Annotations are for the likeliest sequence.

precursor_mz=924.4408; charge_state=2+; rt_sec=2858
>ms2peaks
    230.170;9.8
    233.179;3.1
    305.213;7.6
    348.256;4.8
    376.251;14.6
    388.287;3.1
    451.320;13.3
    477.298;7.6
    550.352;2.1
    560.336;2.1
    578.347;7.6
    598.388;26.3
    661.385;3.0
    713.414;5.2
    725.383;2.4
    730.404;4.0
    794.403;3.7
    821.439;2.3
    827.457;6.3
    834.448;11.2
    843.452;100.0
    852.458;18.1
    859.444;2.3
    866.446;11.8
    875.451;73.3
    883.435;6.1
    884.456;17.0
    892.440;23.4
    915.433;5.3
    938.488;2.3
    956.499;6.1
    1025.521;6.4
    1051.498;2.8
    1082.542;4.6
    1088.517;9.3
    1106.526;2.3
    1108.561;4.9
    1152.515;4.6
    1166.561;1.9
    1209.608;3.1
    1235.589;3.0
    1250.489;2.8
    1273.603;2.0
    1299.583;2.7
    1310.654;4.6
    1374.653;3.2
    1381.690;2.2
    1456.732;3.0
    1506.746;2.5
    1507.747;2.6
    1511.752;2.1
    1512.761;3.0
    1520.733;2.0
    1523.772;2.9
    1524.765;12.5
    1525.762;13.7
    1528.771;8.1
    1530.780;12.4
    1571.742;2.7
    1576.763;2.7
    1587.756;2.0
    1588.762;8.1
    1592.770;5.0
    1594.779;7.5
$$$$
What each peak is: 305.21 (cleaved tag) | 348.26 (a1) | 376.25 (b1) | 451.32 (y1) | 477.30 (b2) | 550.35 (a3) | 560.34 (b3-H2O) | 578.35 (b3) | 598.39 (y2) | 661.39 (b4-CH4SO) | 713.41 (y3) | 725.38 (b4) | 794.40 (b5-H3PO4) | 827.46 (y4) | 875.45 (p-H3PO4++) | 892.44 (p-CH4SO++) | 915.43 (p-H2O++) | 938.49 (y5-H2O) | 956.50 (y5) | 1025.52 (y6-H3PO4) | 1152.52 (b8-H3PO4) | 1250.49 (b8) | 1273.60 (y8-H3PO4) | 1299.58 (b9-H3PO4) | 1374.65 (y9-H3PO4)
Ranking:
  [TMTpro]-ATTM[Oxidation]S[Phospho]ENDFK[TMTpro], near certain
Calculated mass: 1846.8669 Da; Explained intensity: 43%; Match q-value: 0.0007; Protein match: Junctional adhesion molecule B (JAM2, P57087); Neutral mass: 1846.867 Da; Residues the ladder does not order: none

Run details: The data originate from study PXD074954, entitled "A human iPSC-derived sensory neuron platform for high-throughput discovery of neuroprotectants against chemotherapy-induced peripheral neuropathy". The sample was prepared from Homo sapiens. Recorded for this sample: run type: fraction series; extract: Fe-NTA phosphopeptide enrichment; fraction: 6. The digestion used trypsin. Note that the data were acquired on Orbitrap Ascend with HCD fragmentation.